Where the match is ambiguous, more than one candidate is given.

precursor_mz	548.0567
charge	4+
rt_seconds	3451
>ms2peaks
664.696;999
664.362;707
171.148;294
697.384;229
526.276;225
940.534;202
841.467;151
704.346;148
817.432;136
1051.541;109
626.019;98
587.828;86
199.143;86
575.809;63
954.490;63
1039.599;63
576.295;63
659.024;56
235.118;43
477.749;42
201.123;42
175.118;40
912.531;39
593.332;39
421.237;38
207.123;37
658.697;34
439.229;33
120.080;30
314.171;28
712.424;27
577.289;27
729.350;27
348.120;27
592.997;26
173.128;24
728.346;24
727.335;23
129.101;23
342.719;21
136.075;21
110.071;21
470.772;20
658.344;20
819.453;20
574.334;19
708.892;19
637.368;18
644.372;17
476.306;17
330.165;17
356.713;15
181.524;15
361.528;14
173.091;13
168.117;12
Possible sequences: {"VVDVEK[Trimethyl]VVEVPHIQHTYR": "85%"}
Mods: trimethylation on K6; Chemical formula: C100H161N27O28; Monoisotopic mass: 2188.2004 Da; Matched intensity: 76%; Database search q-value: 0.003; Source protein: Alveolin domain containing intermediate filament IMC4 (ALV4, A0A125YPZ0); Neutral mass: 2188.198 Da
What each peak is:
imm H 110.071
imm Y 136.075
a2 171.148
y1 175.118
b2 199.143
int PH-CO 207.123
int PH 235.118
b3 314.171
b6²⁺ 356.713
y3 439.229
y7²⁺ 477.749
y8²⁺ 526.276
y9²⁺ 575.809
y14³⁺ 592.997
y14³⁺ 13C 593.332
y15³⁺ 626.019
y16³⁺ 664.362
y16³⁺ 13C 664.696
y17³⁺ 697.384
y5 704.346
b6 712.424
y6 817.432
y7 954.490
b9 1039.599
y8 1051.541

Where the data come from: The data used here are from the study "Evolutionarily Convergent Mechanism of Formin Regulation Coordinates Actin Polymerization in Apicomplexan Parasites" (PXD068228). The biological source of the sample is Toxoplasma gondii ME49. The sample: strain: ME49; extract: in-gel tryptic digest. The peptides result from digestion with trypsin. MS used: Orbitrap Eclipse.